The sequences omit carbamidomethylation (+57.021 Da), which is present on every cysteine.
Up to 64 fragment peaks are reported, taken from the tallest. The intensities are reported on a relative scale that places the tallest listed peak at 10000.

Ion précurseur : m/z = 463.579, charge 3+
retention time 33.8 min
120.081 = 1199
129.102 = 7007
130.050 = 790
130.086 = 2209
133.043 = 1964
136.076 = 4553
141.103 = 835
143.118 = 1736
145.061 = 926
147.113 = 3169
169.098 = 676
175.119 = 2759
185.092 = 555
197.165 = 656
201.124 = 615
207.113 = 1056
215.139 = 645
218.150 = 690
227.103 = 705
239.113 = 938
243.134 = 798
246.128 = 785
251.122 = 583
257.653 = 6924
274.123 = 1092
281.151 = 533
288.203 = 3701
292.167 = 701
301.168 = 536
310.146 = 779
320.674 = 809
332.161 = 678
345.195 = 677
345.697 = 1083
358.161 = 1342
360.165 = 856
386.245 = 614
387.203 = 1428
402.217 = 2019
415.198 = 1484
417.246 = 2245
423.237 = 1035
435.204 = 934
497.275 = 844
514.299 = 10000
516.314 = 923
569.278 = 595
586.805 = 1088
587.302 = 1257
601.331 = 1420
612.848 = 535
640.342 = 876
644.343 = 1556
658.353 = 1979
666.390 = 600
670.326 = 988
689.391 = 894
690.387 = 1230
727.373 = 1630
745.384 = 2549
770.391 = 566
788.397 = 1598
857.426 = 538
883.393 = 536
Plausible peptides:
1. KCLLESGSPELR | 0.99
Modifications: only the fixed ones
Cleavages seen: 8 of 11
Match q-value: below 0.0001
Protein match: Cholesteryl ester transfer protein (cetp, A0A8P4K1R6)
Location: 362-373
Annotated peaks:
  175.119 y1
  288.203 y2
  417.246 y3
  514.299 y4
  257.653 y4++
  601.331 y5
  301.168 y5++
  658.353 y6
  745.384 y7
  402.217 b3
  644.343 b5
  788.397 b7
  497.275 y4-NH3
  292.167 y5-H2O++
  640.342 y6-H2O
  320.674 y6-H2O++
  727.373 y7-H2O
  770.391 b7-H2O
  857.426 b8-H2O
  145.061 SG internal
  185.092 SP internal
  215.139 LE-CO internal
  227.103 PE internal
  243.134 LE internal
  246.128 CL-CO internal
  274.123 CL internal
  133.043 immonium C(cam)

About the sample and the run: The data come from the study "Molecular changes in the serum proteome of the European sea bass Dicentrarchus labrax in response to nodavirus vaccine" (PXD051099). The sample material stems from Dicentrarchus labrax. Conditions of this sample: material: blood serum. Protease used: trypsin. Instrument: Orbitrap Exploris 480.